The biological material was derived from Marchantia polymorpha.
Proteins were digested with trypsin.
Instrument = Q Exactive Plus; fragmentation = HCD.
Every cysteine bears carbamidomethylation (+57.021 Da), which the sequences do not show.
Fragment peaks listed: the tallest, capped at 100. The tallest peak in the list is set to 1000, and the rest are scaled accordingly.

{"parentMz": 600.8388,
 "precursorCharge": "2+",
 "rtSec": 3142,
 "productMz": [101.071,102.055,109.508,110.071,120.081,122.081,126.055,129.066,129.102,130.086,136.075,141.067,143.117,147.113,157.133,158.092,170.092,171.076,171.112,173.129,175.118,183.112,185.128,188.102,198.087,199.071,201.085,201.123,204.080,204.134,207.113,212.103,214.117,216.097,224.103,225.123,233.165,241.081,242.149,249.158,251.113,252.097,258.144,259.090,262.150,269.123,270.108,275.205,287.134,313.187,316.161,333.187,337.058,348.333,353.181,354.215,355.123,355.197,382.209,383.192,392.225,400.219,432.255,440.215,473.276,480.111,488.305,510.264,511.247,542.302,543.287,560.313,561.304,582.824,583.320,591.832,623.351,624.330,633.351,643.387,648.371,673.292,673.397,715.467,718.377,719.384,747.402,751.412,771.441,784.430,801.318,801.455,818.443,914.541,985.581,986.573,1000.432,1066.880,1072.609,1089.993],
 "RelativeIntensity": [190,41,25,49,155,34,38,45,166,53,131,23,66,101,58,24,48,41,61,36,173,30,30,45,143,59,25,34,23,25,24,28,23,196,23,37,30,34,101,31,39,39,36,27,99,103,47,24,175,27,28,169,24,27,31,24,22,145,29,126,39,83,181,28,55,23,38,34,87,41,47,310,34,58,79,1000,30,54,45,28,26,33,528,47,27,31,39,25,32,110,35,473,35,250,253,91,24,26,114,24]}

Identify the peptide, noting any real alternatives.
{"QSALQLQVASR": "confident, 99%"}

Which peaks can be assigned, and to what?
a1 101.071, internal VA-CO 143.117, internal AL-CO 157.133, y1-NH3 158.092, internal VA 171.112, y1 175.118, internal AL 185.128, a2 188.102, b2-H2O 198.087, b2-NH3 199.071, b2 216.097, internal LQ 242.149, internal VAS 258.144, y2 262.150, b3-H2O 269.123, b3-NH3 270.108, b3 287.134, internal ALQ 313.187, y3-NH3 316.161, y3 333.187, b4-H2O 382.209, b4-NH3 383.192, y7-H2O++ 392.225, b4 400.219, y4 432.255, b5-H2O 510.264, b5-NH3 511.247, y5-H2O 542.302, y5-NH3 543.287, y5 560.313, precursor-H2O++ 591.832, b6-H2O 623.351, b6-NH3 624.330, y6 673.397, b7-H2O 751.412, y7-NH3 784.430, y7 801.455, y8 914.541, y9 985.581, y10 1072.609

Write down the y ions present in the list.
y1, y2, y3, y4, y5, y6, y7, y8, y9 and y10.

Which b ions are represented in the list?
b2, b3 and b4.

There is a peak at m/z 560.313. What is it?
It is y5 at m/z 560.313: the last 5 residues (QVASR), charge 1+.